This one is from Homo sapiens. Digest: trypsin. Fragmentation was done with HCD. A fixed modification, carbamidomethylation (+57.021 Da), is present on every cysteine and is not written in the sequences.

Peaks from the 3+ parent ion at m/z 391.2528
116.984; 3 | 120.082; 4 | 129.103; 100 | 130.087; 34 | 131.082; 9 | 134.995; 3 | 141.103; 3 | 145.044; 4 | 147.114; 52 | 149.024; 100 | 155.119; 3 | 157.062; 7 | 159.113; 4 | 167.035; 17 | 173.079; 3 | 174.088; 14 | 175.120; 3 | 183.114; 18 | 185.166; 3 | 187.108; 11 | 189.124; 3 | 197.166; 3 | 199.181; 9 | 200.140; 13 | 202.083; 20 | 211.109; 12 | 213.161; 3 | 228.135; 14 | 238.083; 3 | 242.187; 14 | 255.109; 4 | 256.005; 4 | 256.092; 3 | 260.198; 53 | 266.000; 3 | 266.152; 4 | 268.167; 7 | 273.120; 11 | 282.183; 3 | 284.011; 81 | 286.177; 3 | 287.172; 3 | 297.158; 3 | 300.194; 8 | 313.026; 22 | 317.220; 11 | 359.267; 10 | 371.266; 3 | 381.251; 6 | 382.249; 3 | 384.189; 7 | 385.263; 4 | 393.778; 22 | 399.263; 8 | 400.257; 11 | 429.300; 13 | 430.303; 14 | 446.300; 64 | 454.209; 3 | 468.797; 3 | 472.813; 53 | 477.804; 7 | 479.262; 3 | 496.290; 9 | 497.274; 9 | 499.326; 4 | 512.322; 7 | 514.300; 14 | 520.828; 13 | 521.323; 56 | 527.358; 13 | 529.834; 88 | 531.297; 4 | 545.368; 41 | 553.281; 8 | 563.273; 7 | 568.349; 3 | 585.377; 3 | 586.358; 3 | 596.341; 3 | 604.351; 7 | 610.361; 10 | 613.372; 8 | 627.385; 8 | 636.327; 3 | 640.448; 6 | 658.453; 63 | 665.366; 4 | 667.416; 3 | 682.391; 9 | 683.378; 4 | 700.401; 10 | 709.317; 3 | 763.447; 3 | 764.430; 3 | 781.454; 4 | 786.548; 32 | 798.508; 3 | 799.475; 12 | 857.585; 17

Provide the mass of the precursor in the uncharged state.
1170.737 Da, from (m/z − 1.00728) × 3.

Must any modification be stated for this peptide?
None.

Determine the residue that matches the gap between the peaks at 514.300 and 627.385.
Between the peaks lies a gap of 113.085, matching leucine or isoleucine (L/I), for which the residue mass is 113.084.

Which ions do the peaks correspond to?
y1-H2O	129.103
y1-NH3	130.087
y1	147.114
int. VS-CO	159.113
int. NS-CO	174.088
int. LV-CO	185.166
int. VS	187.108
a2	200.140
int. NS	202.083
b2-NH3	211.109
int. LV	213.161
b2	228.135
y2-H2O	242.187
int. NSA-H2O	255.109
y2	260.198
int. VSV-H2O	268.167
int. NSA	273.120
int. LVS-H2O	282.183
int. VSV	286.177
a3	287.172
b3-H2O	297.158
int. LVS	300.194
y3	359.267
y7-NH3++	385.263
y7++	393.778
int. LVSV	399.263
int. SAKL	400.257
y8++	429.300
y4	446.300
y9++	472.813
b5-H2O	496.290
b5-NH3	497.274
b5	514.300
y10-H2O++	520.828
y10-NH3++	521.323
y5-H2O	527.358
y10++	529.834
y5	545.368
b6-NH3	610.361
b6	627.385
y6-H2O	640.448
y6	658.453
y7	786.548
y8	857.585

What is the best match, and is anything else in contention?
1. INSAKLVSVLK (very high)